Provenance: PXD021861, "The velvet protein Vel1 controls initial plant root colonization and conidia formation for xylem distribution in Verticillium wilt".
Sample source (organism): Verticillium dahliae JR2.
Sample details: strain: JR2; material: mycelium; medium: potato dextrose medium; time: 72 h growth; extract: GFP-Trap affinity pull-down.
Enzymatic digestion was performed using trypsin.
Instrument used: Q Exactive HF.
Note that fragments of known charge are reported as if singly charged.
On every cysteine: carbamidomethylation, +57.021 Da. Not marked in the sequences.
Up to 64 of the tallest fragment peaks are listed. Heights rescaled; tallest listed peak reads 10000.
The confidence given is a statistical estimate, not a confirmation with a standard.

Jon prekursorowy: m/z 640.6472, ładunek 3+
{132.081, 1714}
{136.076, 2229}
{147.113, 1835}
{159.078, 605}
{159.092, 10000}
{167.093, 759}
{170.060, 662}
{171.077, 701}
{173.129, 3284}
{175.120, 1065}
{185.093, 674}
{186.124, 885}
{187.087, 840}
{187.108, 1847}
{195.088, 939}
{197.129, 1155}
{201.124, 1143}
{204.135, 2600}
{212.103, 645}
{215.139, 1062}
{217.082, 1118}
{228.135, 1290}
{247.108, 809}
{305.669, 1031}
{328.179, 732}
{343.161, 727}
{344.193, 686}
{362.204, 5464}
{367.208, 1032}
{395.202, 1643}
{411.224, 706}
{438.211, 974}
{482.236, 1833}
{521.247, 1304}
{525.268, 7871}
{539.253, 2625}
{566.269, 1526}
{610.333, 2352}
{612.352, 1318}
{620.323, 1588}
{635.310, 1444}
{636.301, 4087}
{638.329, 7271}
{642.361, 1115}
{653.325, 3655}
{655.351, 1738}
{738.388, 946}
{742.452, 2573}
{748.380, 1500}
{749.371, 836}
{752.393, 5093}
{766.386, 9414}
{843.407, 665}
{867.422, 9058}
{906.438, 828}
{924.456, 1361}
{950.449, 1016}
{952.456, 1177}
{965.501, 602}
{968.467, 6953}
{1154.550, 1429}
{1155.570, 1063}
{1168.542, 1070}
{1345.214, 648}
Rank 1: SLGHSGVQWTDVQYGTGK
Certainty: very high
Also possible: none
Modifications: none; Molecular formula: C84H126N24O28; Monoisotopic mass: 1918.9173 Da; Share of listed intensity explained: 80%; Measured neutral mass: 1918.920 Da; Order not shown by the fragments: S1-L2, G3-H4, G15-T16
Annotation: 147.113 -> y1 +K; 204.135 -> y2 +G; 362.204 -> y4 +GT; 525.268 -> y5 +Y; 653.325 -> y6 +Q; 752.393 -> y7 +V; 867.422 -> y8 +D; 968.467 -> y9 +T; 1154.550 -> y10 +W; 201.124 -> b2 +SL; 395.202 -> b4 +GH; 482.236 -> b5 +S; 539.253 -> b6 +G; 638.329 -> b7 +V; 766.386 -> b8 +Q; 952.456 -> b9 +W; 1168.542 -> b11 +TD; 186.124 -> y2-H2O; 187.108 -> y2-NH3; 344.193 -> y4-H2O; 635.310 -> y6-H2O; 636.301 -> y6-NH3; 950.449 -> y9-H2O; 521.247 -> b6-H2O; 620.323 -> b7-H2O; 748.380 -> b8-H2O; 173.129 -> a2; 367.208 -> a4; 610.333 -> a7; 738.388 -> a8; 159.078 -> internal GT; 167.093 -> internal GH-CO; 195.088 -> internal GH; 217.082 -> internal TD; 228.135 -> internal VQ; 343.161 -> internal DVQ; 136.076 -> immonium Y; 159.092 -> immonium W